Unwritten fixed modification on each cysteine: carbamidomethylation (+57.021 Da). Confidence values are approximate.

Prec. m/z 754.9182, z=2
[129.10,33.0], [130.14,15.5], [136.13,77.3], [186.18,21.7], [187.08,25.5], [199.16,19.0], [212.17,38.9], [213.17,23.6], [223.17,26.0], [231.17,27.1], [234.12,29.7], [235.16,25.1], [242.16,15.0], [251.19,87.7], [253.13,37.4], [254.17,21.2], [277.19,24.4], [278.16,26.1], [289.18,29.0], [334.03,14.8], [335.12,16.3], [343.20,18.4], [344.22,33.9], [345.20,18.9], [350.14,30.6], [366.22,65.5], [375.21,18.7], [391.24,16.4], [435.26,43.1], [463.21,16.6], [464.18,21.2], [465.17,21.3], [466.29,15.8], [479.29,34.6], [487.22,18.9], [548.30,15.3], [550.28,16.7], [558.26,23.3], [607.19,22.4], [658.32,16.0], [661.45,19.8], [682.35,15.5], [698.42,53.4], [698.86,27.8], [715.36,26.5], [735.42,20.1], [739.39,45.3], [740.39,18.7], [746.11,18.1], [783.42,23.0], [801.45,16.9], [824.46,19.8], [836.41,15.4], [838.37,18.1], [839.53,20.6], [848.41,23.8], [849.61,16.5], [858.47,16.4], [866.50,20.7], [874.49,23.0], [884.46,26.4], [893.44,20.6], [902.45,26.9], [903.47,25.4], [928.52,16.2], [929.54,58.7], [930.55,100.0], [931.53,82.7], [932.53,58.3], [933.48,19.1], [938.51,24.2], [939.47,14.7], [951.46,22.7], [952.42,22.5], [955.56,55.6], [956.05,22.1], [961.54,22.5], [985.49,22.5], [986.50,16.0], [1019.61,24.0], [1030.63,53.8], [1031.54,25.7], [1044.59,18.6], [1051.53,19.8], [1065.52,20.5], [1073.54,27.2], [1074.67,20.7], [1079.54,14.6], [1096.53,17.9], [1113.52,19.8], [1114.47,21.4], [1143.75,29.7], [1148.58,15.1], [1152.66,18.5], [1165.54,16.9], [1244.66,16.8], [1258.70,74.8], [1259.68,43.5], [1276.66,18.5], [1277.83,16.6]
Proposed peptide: LHDIGVNVLICQK (prob. 0.99)
PTMs: only the fixed ones | Theoretical neutral mass: 1507.8181 Da | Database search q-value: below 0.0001 | Order taken from the database: G5-V6, N7-V8, C11-K13
Matched peaks: 129.10 (y1-H2O), 223.17 (a2), 251.19 (b2), 366.22 (b3), 435.26 (y3), 479.29 (b4), 548.30 (y4), 661.45 (y5), 698.42 (y12²⁺), 746.11 (parent-H2O²⁺), 848.41 (b8), 874.49 (y7), 961.54 (b9), 1030.63 (y9), 1031.54 (y9 M+1), 1143.75 (y10), 1258.70 (y11), 1259.68 (y11 M+1)

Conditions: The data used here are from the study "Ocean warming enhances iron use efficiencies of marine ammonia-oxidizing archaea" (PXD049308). The sample originates from Nitrosopumilus maritimus SCM1. Conditions of this sample: strain: SCM1; material: whole cells; medium: trace metal clean medium with 1 mM ammonia. Proteins were subjected to digestion with trypsin. The instrument used was Orbitrap Fusion. Expect fragment mass errors of up to 0.5 m/z.